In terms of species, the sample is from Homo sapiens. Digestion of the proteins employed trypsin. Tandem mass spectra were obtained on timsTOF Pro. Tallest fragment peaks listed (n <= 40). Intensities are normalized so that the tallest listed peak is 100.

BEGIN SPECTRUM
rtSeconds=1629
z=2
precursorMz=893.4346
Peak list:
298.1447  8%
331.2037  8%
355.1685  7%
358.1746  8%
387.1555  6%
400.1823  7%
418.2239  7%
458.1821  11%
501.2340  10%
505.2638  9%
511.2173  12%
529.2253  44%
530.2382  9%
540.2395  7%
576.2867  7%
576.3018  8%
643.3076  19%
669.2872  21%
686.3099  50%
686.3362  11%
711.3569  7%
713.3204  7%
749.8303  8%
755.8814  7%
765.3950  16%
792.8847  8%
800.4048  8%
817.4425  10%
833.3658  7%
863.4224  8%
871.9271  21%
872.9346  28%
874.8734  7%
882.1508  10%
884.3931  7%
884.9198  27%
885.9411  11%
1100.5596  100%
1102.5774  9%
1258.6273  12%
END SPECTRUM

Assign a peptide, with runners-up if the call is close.
GEAAAER[Deamidated]PGEAAVASSPSK (highly likely, 90%)

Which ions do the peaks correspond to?
int. AER[Deamidated]	358.17
b5	400.18
y4	418.22
a6	501.23
y5	505.26
b6-H2O	511.22
b6	529.23
y6	576.30
b7-NH3	669.29
b7	686.31
y16-H2O++	755.88
y17++	800.40
y9	817.44
parent-NH3++	884.92
y12	1100.56